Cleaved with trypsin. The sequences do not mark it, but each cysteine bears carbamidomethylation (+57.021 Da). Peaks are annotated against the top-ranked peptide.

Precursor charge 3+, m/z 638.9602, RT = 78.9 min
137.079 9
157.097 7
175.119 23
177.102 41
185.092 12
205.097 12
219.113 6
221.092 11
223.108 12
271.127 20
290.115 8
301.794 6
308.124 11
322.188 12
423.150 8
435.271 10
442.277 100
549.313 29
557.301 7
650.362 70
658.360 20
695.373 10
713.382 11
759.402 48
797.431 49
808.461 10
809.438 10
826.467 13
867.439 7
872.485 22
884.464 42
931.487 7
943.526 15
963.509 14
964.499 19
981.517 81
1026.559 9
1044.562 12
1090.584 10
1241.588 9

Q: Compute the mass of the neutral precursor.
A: 1913.859 Da, obtained as 3 × (m/z − 1.00728).

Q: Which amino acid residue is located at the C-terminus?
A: The residue is arginine (R).

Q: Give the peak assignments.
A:
y8: 981.52
y5: 650.36
y6: 797.43
y7: 884.46
a2: 177.10
y4: 549.31
y1: 175.12
y8-H2O: 963.51
int(PS): 185.09
b2: 205.10
y2: 322.19
int(YG): 221.09
int(YGS): 308.12
y3: 435.27
int(YGSD): 423.15
int(YGS-H2O): 290.12
y7-NH3: 867.44
int(PS-CO): 157.10

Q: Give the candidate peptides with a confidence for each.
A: GFYGSYGSDPSFTNLFR
ID confidence: 0.99
Other contenders: none close

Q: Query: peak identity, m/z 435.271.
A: You are looking at y3 at m/z 435.271, which corresponds to the last 3 residues (LFR), charge 1+.